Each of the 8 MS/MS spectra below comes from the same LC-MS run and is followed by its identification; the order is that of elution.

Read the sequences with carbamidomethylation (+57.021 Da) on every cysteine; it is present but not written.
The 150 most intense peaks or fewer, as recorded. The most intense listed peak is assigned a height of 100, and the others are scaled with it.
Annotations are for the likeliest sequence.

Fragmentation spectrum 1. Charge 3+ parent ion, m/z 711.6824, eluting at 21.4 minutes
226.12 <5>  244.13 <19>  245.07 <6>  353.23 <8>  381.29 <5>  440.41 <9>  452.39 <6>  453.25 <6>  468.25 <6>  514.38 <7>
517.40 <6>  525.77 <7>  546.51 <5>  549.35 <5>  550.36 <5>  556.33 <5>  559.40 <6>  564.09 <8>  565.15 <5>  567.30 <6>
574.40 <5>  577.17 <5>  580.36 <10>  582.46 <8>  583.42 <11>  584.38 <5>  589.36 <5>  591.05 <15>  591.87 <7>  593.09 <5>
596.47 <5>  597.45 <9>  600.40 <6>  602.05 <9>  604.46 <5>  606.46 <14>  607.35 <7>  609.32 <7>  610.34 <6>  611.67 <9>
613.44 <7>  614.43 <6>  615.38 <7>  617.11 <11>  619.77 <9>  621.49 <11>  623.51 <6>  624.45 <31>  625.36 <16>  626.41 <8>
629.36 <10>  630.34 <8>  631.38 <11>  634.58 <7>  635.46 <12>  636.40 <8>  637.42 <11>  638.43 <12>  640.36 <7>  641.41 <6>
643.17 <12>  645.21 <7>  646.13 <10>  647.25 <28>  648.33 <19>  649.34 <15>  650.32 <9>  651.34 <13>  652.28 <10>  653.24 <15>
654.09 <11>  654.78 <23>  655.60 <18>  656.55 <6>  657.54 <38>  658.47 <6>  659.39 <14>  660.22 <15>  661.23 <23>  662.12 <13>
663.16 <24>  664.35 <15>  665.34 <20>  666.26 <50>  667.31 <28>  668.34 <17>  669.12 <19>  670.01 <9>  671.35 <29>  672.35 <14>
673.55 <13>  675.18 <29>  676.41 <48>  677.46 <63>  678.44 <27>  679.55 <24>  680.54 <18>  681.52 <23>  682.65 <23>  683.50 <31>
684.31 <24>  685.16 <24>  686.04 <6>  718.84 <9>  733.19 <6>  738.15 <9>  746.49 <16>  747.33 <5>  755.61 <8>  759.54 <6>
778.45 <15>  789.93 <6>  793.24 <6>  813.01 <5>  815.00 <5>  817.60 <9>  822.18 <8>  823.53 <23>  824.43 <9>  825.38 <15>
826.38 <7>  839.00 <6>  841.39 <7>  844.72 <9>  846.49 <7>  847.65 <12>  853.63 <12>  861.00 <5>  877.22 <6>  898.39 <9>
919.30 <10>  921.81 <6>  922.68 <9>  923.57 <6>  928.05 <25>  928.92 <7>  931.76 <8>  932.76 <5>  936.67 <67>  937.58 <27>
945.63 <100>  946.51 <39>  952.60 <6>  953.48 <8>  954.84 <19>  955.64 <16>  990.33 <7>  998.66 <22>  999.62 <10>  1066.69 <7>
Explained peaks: 244.13 y2 +PK; 440.41 y4 +PV; 624.45 y6 +PS; 823.53 y8 +KA; 952.60 y9 +E; 1066.69 y10 +N; 591.05 y11^2+ +N; 654.78 y12^2+ +K; 998.66 y18^2+; 666.26 y18^3+; 453.25 b4; 567.30 b5 +N; 825.38 b7 +EE; 953.48 b8 +K; 847.65 b15^2+; 945.63 b17^2+ +PV; 936.67 b17-H2O^2+; 625.36 y6 isotope; 824.43 y8 isotope; 826.38 b7 isotope
Leading candidate: HSNNNEEKNNEKAPSPVPK
Match probability: 99%
PTMs: none
Chemical formula: C88H141N29O33

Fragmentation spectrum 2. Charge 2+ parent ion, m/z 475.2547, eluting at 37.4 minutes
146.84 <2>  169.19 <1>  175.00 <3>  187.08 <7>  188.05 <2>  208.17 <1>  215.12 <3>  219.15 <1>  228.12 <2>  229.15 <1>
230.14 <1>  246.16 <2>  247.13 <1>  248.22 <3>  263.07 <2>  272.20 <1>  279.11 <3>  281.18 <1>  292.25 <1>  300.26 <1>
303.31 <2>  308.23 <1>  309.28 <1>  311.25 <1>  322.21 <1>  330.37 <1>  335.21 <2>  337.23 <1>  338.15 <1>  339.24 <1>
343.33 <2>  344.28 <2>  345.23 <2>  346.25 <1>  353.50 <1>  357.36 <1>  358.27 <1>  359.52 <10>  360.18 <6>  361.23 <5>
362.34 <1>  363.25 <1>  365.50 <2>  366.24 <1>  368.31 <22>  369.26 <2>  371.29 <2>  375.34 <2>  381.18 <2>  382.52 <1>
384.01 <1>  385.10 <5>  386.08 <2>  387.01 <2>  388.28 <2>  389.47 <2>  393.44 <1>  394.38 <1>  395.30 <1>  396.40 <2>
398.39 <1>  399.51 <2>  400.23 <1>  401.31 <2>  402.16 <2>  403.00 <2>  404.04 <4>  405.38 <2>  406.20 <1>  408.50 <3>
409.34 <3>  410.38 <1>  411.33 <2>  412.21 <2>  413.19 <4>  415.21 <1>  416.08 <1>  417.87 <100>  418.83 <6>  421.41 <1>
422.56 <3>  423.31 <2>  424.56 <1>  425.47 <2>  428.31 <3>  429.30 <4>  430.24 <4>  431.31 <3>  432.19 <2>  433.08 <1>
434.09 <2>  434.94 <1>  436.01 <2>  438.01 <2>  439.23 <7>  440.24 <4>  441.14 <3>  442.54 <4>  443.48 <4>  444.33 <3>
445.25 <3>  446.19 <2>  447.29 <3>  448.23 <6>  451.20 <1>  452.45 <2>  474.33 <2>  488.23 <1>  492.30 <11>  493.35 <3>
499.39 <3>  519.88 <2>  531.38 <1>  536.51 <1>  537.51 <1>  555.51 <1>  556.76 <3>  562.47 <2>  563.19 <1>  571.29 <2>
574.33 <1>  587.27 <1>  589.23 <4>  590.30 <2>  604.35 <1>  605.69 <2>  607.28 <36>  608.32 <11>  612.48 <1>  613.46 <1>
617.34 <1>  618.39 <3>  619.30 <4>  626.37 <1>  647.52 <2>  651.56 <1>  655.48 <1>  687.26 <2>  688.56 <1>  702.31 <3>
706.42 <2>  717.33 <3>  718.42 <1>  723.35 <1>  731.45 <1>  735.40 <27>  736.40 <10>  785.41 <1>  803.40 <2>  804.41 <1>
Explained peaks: 248.22 y2 +TK; 361.23 y3 +L; 492.30 y4 +M; 607.28 y5 +D; 735.40 y6 +K; 368.31 y6^2+; 417.87 y7^2+ +V; 215.12 b2 +DV; 589.23 b5 +KDM; 702.31 b6 +L; 803.40 b7 +T; 717.33 y6-H2O; 187.08 a2; 430.24 a4; 362.34 y3 isotope; 493.35 y4 isotope; 590.30 b5 isotope; 608.32 y5 isotope; 718.42 y6-H2O isotope; 736.40 y6 isotope; 804.41 b7 isotope
Leading candidate: DVKDMLTK
Match probability: 99%
PTMs: none
Chemical formula: C40H72N10O14S

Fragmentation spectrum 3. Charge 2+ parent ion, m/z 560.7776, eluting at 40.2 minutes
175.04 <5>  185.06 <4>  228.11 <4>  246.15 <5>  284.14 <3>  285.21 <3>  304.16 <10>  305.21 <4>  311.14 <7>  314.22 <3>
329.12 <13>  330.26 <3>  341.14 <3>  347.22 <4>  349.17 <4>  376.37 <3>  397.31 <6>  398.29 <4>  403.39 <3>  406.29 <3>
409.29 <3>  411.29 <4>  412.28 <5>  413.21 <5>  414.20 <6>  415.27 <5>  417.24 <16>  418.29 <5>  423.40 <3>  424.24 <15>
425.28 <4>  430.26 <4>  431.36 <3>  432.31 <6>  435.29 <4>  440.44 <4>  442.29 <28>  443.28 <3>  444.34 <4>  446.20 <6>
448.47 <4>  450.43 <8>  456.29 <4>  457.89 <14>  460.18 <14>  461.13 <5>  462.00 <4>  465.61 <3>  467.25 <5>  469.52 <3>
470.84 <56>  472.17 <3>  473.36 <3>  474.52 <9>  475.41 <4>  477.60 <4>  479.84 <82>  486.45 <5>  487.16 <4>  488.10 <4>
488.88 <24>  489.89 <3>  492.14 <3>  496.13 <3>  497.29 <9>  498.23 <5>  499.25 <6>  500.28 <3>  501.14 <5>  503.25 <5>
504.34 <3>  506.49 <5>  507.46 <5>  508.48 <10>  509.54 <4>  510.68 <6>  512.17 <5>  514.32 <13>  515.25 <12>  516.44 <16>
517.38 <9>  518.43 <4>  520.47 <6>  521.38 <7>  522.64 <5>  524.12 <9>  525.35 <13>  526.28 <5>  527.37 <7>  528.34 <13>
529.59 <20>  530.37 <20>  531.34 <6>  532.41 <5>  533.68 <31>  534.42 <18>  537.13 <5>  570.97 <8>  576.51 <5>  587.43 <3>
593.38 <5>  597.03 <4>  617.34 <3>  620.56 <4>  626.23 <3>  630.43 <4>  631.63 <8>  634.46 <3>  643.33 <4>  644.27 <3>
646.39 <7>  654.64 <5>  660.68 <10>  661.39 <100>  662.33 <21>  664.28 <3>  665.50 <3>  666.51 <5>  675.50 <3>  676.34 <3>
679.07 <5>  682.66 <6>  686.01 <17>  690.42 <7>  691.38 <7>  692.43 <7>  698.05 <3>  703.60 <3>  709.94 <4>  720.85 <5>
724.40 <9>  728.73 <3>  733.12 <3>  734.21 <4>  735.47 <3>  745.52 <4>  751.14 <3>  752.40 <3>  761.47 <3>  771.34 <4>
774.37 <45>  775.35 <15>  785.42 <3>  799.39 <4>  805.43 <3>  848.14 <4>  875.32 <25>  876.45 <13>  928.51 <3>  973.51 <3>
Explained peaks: 175.04 y1 +R; 304.16 y2 +E; 417.24 y3 +L; 661.39 y5 +DE; 774.37 y6 +L; 875.32 y7 +T; 488.88 y8^2+ +T; 246.15 b3 +SGT; 347.22 b4 +T; 460.18 b5 +L; 528.34 y4-H2O; 643.33 y5-H2O; 479.84 y8-H2O^2+; 228.11 b3-H2O; 329.12 b4-H2O; 442.29 b5-H2O; 799.39 b8-H2O; 418.29 y3 isotope; 443.28 b5-H2O isotope; 461.13 b5 isotope; 662.33 y5 isotope; 775.35 y6 isotope; 876.45 y7 isotope
Leading candidate: SGTTLDELER
Match probability: 95%
PTMs: none
Chemical formula: C45H77N13O20

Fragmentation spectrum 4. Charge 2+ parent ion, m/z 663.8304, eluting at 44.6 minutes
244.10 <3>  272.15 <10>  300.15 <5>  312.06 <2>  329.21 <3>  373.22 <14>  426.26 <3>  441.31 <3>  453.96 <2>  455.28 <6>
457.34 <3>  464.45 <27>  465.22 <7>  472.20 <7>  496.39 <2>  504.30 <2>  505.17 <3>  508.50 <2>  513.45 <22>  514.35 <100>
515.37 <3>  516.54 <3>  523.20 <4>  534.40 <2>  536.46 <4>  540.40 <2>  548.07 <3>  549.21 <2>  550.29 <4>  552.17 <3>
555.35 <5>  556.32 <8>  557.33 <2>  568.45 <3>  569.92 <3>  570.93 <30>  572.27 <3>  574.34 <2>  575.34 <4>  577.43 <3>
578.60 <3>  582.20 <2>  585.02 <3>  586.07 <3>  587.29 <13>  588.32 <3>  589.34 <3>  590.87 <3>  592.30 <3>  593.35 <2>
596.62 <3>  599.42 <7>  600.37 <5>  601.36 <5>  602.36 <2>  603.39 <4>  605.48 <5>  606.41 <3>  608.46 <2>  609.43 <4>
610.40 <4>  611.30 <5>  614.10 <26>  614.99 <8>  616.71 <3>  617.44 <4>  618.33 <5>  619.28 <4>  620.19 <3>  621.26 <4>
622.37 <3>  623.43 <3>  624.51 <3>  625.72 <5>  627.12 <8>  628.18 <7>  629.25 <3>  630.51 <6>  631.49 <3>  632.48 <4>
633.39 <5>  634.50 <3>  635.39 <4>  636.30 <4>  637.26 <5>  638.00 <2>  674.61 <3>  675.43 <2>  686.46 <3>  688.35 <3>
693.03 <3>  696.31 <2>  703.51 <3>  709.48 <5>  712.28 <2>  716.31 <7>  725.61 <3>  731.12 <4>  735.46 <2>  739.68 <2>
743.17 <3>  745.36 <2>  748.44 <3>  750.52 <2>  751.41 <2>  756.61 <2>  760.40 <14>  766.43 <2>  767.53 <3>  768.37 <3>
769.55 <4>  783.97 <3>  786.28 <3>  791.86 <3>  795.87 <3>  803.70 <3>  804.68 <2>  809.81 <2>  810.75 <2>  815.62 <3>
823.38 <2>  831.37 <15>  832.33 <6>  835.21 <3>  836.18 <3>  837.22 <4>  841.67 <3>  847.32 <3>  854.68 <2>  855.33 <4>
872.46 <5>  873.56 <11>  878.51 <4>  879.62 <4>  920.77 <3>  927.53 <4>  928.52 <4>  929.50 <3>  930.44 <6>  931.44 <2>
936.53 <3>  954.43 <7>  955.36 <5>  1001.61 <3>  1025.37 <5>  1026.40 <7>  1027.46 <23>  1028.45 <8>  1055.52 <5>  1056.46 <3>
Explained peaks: 373.22 y3 +TPR; 472.20 y4 +V; 587.29 y5 +D; 716.31 y6 +E; 831.37 y7 +D; 930.44 y8 +V; 1027.46 y9 +P; 514.35 y9^2+; 570.93 y10^2+ +L; 300.15 b3 +ADL; 611.30 b6 +PVD; 855.33 b8 +ED; 954.43 b9 +V; 1055.52 b10 +T; 272.15 y2 or a3; 588.32 y5 isotope; 832.33 y7 isotope; 931.44 y8 isotope; 955.36 b9 isotope; 1028.45 y9 isotope; 1056.46 b10 isotope
Leading candidate: ADLPVDEDVTPR
Match probability: 99%
PTMs: none
Chemical formula: C56H91N15O22

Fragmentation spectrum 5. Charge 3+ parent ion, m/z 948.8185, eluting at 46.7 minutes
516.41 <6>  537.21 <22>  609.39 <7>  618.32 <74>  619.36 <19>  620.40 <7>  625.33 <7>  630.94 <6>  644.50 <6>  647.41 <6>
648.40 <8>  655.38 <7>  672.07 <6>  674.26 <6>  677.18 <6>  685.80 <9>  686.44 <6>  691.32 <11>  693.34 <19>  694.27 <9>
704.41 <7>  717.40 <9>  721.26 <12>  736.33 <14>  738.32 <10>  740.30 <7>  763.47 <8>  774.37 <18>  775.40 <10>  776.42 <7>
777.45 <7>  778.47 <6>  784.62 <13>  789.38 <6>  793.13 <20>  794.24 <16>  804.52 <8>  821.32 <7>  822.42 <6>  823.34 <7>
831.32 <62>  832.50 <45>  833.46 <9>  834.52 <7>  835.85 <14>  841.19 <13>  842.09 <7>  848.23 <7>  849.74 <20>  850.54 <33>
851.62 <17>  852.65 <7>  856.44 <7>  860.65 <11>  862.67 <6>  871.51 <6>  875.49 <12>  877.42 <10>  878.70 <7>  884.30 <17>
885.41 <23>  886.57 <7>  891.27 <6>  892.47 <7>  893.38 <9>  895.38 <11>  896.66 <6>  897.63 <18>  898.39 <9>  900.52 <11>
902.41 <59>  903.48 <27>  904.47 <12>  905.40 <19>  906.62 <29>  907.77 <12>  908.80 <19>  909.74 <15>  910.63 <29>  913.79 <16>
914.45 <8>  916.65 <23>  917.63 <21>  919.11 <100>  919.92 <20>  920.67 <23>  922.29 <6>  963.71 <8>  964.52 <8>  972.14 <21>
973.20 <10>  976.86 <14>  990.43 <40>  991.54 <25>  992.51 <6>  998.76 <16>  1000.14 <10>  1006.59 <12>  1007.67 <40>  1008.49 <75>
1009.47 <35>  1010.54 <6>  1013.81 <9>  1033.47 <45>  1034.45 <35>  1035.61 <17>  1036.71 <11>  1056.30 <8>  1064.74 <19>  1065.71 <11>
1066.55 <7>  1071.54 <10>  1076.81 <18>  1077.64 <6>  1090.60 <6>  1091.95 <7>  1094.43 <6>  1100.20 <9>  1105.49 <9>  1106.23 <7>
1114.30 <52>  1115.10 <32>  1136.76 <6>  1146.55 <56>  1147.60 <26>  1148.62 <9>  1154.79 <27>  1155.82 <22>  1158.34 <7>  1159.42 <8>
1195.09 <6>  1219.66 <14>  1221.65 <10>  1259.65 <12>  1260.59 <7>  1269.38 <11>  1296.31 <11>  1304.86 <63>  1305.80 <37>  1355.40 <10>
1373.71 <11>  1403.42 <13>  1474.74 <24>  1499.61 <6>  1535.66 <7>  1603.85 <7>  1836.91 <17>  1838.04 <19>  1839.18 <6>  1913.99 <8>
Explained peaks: 618.32 y6; 717.40 y7 +V; 774.37 y8 +G; 831.32 y9 +G; 902.41 y10 +A; 1033.47 y11 +M; 1146.55 y12 +L; 1259.65 y13 +I; 1373.71 y14 +N; 1474.74 y15 +T; 738.32 y15^2+; 1836.91 y18 +PHQ; 919.11 y18^2+; 1076.81 y21^2+ +TTI; 1154.79 y23^2+ +GV; 1269.38 y25^2+ +ND; 1304.86 y26^2+ +A; 537.21 b5; 693.34 b7 +GV; 895.38 b9 +TT; 1008.49 b10 +I; 1105.49 b11 +P; 685.80 b13^2+ +HQ; 736.33 b14^2+ +T; 906.62 b17^2+ +NIL; 972.14 b18^2+ +M; 1007.67 b19^2+ +A; 1064.74 b21^2+ +GG; 1114.30 b22^2+ +V; 885.41 y10-NH3; 877.42 b9-H2O; 990.43 b10-H2O; 619.36 y6 isotope; 694.27 b7 isotope; 775.40 y8 isotope; 886.57 y10-NH3 isotope; 903.48 y10 isotope; 991.54 b10-H2O isotope; 1009.47 b10 isotope; 1034.45 y11 isotope; 1147.60 y12 isotope; 1260.59 y13 isotope; 1838.04 y18 isotope
Leading candidate: HVANDGVTTIPHQTNILMAGGVPSSATR
Match probability: 99%
PTMs: none
Chemical formula: C120H198N38O40S

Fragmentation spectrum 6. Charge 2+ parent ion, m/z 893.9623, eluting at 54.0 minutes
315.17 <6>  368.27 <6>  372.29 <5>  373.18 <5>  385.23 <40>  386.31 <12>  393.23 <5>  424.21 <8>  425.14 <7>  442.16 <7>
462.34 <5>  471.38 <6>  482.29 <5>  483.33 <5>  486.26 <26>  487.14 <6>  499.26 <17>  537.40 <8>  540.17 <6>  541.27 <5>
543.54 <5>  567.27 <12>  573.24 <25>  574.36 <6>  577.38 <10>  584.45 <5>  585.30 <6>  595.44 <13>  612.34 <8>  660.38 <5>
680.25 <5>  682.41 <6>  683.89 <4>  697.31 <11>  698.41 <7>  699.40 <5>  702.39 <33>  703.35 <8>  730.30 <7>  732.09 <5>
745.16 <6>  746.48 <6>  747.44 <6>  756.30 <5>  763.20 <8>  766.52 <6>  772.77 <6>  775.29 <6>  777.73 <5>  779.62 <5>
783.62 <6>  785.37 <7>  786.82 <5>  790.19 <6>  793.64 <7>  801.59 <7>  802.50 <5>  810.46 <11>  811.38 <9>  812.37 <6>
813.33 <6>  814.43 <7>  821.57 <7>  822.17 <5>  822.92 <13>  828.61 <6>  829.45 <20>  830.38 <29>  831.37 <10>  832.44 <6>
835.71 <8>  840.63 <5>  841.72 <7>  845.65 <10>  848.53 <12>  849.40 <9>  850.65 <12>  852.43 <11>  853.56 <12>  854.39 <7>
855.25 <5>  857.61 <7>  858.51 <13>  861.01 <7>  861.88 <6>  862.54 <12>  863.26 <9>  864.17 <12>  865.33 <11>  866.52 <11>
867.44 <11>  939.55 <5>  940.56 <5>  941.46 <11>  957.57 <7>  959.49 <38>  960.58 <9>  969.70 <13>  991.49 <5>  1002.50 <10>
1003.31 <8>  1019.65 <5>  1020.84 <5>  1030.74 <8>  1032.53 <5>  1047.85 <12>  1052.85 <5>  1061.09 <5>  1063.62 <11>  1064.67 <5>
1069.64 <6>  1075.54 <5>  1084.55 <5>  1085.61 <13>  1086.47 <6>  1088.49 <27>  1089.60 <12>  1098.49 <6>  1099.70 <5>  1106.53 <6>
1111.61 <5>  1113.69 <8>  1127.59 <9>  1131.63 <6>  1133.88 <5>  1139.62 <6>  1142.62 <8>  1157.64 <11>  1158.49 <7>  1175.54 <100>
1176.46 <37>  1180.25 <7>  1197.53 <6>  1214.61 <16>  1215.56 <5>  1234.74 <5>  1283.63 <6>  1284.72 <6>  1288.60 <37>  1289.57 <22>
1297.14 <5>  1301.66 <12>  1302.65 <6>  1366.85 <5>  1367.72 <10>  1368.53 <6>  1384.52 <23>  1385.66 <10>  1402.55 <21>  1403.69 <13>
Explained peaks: 385.23 y3 +PLR; 486.26 y4 +T; 573.24 y5 +S; 702.39 y6 +E; 830.38 y7 +Q; 959.49 y8 +E; 1088.49 y9 +E; 1175.54 y10 +S; 1288.60 y11 +L; 858.51 y15^2+; 499.26 b5; 612.34 b6 +L; 699.40 b7 +S; 1085.61 b10 +EEQ; 1214.61 b11 +E; 1301.66 b12 +S; 1402.55 b13 +T; 941.46 y8-H2O; 482.29 b5-NH3; 682.41 b7-NH3; 810.46 b8-H2O; 939.55 b9-H2O; 1197.53 b11-NH3; 1283.63 b12-H2O; 584.45 a6; 487.14 y4 isotope; 574.36 y5 isotope; 703.35 y6 isotope; 831.37 y7 isotope; 960.58 y8 isotope; 1086.47 b10 isotope; 1089.60 y9 isotope; 1176.46 y10 isotope; 1215.56 b11 isotope; 1284.72 b12-H2O isotope; 1289.57 y11 isotope; 1302.65 b12 isotope; 1403.69 b13 isotope
Leading candidate: ALSNLLSEEQESTPLR
Match probability: 99%
PTMs: none
Chemical formula: C75H127N21O29

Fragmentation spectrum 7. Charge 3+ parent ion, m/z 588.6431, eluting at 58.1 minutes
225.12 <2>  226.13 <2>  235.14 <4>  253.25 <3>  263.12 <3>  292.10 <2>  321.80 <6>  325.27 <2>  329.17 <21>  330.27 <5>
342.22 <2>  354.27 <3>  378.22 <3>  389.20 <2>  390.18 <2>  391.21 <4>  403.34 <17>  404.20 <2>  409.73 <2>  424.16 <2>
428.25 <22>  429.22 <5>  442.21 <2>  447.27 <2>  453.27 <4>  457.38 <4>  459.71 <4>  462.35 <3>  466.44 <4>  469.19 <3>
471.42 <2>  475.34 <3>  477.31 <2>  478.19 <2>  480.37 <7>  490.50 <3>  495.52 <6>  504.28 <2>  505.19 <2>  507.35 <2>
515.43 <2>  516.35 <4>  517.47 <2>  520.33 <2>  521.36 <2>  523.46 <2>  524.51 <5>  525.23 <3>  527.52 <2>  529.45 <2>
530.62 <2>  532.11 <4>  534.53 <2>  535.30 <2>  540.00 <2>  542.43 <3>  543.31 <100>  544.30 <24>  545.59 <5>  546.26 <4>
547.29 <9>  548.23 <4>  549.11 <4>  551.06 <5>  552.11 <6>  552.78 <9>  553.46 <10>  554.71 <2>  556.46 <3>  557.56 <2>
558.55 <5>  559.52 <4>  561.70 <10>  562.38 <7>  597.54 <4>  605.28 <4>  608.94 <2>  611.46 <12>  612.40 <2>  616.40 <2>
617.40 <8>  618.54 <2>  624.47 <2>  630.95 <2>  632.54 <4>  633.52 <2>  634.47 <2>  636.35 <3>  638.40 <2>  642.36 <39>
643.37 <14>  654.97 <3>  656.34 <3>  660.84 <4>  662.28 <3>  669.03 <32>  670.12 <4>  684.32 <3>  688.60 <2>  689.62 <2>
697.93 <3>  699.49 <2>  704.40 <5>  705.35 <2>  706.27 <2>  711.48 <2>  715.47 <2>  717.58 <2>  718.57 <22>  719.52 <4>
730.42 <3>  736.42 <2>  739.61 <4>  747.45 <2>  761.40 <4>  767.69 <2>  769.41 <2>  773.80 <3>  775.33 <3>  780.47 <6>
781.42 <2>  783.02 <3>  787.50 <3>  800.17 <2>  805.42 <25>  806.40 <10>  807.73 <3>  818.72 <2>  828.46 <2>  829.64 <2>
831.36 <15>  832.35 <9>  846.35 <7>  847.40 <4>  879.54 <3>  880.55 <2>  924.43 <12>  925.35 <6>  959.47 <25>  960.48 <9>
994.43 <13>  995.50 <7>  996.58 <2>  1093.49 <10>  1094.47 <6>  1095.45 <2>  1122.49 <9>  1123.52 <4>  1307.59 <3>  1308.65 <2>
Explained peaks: 329.17 y3 +PGR; 428.25 y4 +V; 543.31 y5 +D; 642.36 y6 +V; 805.42 y7 +Y; 403.34 y7^2+; 459.71 y8^2+ +I; 656.34 y11^2+ +MDF; 354.27 b4; 453.27 b5 +V; 846.35 b8 +MDF; 959.47 b9 +I; 1122.49 b10 +Y; 561.70 b10^2+; 611.46 b11^2+ +V; 669.03 b12^2+ +D; 718.57 b13^2+ +V; 552.78 b10-H2O^2+; 429.22 y4 isotope; 544.30 y5 isotope; 643.37 y6 isotope; 806.40 y7 isotope; 847.40 b8 isotope; 960.48 b9 isotope; 1123.52 b10 isotope
Leading candidate: KPGAVMDFIYVDVPGR
Match probability: 99%
PTMs: none
Chemical formula: C81H126N20O22S

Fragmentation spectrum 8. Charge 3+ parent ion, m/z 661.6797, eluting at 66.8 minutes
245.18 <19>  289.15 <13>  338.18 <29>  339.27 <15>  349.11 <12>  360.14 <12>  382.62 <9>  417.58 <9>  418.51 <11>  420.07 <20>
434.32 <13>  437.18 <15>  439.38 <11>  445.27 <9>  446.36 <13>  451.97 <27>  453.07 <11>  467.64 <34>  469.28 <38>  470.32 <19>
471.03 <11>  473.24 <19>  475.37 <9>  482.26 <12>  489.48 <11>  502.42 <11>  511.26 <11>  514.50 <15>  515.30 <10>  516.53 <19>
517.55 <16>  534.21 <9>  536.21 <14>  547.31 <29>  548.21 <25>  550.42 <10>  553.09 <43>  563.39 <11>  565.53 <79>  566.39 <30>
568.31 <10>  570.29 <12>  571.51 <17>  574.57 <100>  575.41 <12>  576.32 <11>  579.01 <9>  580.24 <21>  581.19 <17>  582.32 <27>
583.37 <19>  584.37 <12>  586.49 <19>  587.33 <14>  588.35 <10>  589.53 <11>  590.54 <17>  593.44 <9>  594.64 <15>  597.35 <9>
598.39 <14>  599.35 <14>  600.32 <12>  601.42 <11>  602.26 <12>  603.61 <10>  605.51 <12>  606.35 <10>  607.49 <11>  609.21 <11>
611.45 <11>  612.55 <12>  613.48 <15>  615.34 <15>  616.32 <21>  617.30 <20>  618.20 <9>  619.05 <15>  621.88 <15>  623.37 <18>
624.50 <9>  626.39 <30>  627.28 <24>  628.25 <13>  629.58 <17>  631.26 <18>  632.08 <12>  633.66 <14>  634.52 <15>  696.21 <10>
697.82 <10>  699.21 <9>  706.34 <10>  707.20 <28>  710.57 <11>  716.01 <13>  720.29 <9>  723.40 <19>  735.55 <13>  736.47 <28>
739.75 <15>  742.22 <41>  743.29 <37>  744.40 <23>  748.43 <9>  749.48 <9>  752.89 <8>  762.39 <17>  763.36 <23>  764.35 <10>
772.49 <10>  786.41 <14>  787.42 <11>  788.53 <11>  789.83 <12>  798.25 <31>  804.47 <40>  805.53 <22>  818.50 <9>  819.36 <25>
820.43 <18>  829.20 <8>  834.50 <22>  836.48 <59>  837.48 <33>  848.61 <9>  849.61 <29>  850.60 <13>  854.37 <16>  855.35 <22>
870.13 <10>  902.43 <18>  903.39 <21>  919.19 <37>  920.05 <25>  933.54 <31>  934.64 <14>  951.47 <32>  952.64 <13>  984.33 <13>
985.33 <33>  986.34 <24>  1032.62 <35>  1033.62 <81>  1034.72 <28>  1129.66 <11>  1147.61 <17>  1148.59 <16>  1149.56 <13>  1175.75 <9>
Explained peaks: 446.36 y4; 547.31 y5 +T; 804.47 y8 +GTV; 951.47 y9 +F; 1147.61 y11 +PV; 574.57 y11^2+; 716.01 y14^2+ +LGL; 553.09 b5; 723.40 b7 +LG; 836.48 b8 +L; 933.54 b9 +P; 467.64 b9^2+; 1032.62 b10 +V; 590.54 b11^2+ +F; 619.05 b12^2+ +G; 919.19 b18^2+; 805.53 y8 isotope; 837.48 b8 isotope; 934.64 b9 isotope; 952.64 y9 isotope
Leading candidate: AGM[+15.9949]NYLGLPVFGTVTEAVK
Match probability: 99%
PTMs: oxidation on M3
Chemical formula: C90H143N21O27S

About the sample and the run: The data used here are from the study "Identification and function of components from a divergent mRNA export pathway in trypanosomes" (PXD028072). Source species: Trypanosoma cruzi Dm28c. Experimental condition: strain: Dm28c; genotype: wild type. For digestion, trypsin was used. Data acquired on LTQ Orbitrap XL ETD. Low-resolution MS/MS; allow 0.5 m/z on fragment masses.